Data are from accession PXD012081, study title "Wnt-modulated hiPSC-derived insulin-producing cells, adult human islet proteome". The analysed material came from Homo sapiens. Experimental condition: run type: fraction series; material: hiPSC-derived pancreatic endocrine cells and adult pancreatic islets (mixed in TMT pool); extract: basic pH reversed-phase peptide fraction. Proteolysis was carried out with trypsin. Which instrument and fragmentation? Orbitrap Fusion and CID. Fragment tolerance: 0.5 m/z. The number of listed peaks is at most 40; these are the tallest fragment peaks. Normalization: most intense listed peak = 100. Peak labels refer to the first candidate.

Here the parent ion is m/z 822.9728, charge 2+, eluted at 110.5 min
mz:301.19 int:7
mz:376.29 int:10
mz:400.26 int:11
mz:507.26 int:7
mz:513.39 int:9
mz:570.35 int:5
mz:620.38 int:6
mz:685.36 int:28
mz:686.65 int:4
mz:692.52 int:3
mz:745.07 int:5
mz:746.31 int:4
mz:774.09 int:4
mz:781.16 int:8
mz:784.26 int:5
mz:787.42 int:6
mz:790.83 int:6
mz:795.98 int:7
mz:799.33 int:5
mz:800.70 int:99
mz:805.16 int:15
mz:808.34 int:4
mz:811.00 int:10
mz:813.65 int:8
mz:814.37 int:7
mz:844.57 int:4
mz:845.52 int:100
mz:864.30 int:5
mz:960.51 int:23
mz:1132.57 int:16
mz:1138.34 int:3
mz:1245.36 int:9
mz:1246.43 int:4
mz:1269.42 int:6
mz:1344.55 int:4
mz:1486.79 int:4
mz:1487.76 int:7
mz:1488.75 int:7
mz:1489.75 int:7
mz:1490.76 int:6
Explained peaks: b1 (301.19); y1 (376.29); b2 (400.26); y2 (507.26); b3 (513.39); b4 (570.35); y3 (620.38); b5 (685.36); y5 (845.52); y6 (960.51); y8 (1132.57)
Peptide matches: {"(tmt)-AVLGDDPQLMK(tmt)": "almost certain"}
Modifications: a TMT 6/10/11-plex tag on the N-terminus and a TMT 6/10/11-plex tag on K11 | Elemental formula: C67[13C]8H127N15[15N]2O21S | Theoretical neutral mass: 1643.9322 Da | Share of listed intensity explained: 45% | Stretches of unproven order: P7-Q8